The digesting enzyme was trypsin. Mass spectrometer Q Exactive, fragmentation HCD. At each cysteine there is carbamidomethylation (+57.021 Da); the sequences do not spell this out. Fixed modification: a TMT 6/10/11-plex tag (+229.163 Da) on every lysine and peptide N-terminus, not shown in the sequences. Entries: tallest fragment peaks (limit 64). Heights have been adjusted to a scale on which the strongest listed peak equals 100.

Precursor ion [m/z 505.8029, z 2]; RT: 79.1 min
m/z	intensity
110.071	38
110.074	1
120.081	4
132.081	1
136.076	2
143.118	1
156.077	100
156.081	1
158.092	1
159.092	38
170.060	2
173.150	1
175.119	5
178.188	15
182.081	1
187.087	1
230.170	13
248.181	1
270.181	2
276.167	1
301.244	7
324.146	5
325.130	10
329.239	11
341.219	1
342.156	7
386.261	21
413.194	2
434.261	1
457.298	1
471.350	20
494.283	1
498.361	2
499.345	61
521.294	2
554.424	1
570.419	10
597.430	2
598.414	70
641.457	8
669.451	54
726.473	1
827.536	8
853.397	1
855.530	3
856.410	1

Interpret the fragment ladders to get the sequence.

Precursor m/z 505.8029 at 2+ works out to 1009.591 Da neutral mass.

For the y series, read from the C-terminus and start from water plus a proton (19.018):
y1 156.077: +137.059 = H
y2 342.156: +186.079 = W
y3 413.194: +71.038 = A
MH+ exceeds the last y ion by 597.40, corresponding to a gap (residues unknown)

b ions: N-terminus first, starting mass one proton (1.007):
b1 329.239: +328.232 = V with the terminal +229.16
b2 386.261: +57.022 = G
b3 499.345: +113.084 = L/I
b4 598.414: +99.069 = V
b5 669.451: +71.037 = A
b6 855.530: +186.079 = W
Subtract the last b ion from the whole peptide (MH+, less water): 137.06 = H

The peptide assignment is VGIVAWH, for which the calculated mass is 1009.591 Da. The masses do not tell L from I, so that choice is not read from the ladders.

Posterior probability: 0.98
Peak annotations: y1 at 156.077; b4 at 598.414; b3 at 499.345; b5 at 669.451; imm. W at 159.092; imm. H at 110.071; b2 at 386.261; a3 at 471.350; cleaved tag at 230.170; b1 at 329.239; a4 at 570.419; a5 at 641.457; a6 at 827.536; y2 at 342.156; a1 at 301.244; y2-H2O at 324.146; b6 at 855.530; y3 at 413.194; internal GIV at 270.181; internal GIVA at 341.219